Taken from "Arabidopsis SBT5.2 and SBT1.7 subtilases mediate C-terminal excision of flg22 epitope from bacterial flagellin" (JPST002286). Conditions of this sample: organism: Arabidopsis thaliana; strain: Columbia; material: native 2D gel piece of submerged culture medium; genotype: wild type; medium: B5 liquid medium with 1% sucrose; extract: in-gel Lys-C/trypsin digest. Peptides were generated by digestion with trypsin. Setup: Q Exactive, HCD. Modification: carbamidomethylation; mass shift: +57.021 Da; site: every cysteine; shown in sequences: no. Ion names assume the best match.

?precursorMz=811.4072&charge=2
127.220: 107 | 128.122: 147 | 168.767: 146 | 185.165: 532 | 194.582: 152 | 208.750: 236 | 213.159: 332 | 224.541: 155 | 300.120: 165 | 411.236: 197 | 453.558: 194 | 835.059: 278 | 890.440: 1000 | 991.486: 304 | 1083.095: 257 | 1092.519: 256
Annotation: 890.440: y8, 991.486: y9 +T, 1092.519: y10 +T, 213.159: b2 +VL, 185.165: a2
Peptide: VLSETTTPNEFNAAK
Confidence: probable, 90%
Error: +0.2 ppm | Matched intensity: 54% | Bond coverage: 4 of 14 | Observed mass: 1620.800 Da